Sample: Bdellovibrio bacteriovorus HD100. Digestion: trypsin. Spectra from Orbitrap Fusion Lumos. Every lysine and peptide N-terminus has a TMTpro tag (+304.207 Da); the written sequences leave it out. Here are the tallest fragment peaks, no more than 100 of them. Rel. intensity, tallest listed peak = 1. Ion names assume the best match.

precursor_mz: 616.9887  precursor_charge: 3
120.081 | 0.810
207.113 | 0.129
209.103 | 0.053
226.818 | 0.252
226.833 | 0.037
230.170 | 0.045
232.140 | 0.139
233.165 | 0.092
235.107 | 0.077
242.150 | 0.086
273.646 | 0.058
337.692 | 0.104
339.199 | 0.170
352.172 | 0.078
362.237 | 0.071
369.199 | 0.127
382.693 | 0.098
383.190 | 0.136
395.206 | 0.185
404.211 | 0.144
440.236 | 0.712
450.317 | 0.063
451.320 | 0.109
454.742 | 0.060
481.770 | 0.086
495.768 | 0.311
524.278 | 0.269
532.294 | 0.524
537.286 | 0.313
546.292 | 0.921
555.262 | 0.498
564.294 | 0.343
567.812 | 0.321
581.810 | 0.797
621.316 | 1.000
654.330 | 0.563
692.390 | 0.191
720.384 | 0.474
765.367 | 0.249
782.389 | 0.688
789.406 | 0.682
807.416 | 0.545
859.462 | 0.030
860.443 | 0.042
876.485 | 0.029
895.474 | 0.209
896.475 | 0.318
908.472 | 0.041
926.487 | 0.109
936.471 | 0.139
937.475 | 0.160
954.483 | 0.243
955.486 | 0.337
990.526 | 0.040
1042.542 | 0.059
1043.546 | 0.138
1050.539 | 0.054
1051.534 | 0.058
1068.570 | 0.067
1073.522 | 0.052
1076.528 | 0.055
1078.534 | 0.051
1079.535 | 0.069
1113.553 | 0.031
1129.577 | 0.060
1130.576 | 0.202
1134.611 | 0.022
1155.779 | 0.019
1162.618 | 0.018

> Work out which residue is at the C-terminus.
Residue: arginine (R).

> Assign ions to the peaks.
y2 = 232.140 | y3 = 369.199 | y4 = 440.236 | y5 = 555.262 | y6 = 654.330 | y7 = 782.389 | y8 = 895.474 | y9 = 1042.542 | y10 = 1129.577 | b1 = 362.237 | b3 = 564.294 | b4 = 621.316 | b5 = 720.384 | b6 = 807.416 | b7 = 954.483 | y3-NH3 = 352.172 | y7-NH3 = 765.367 | y7-H2O++ = 382.693 | b6-H2O = 789.406 | b7-H2O = 936.471 | a5 = 692.390 | a7 = 926.487 | int SF-CO = 207.113 | int AH = 209.103 | int SF = 235.107 | int IQ = 242.150 | imm F = 120.081 | b7-H2O isotope = 937.475

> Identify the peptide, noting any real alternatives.
#1 GSDGVSFIQVDAHGR (prob. 0.99)

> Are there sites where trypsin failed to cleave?
There are none.

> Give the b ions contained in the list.
b1, b3, b4, b5, b6 and b7.

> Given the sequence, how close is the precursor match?
The computed m/z is 616.9890; the error is therefore -0.4 ppm.

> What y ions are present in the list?
y2, y3, y4, y5, y6, y7, y8, y9 and y10.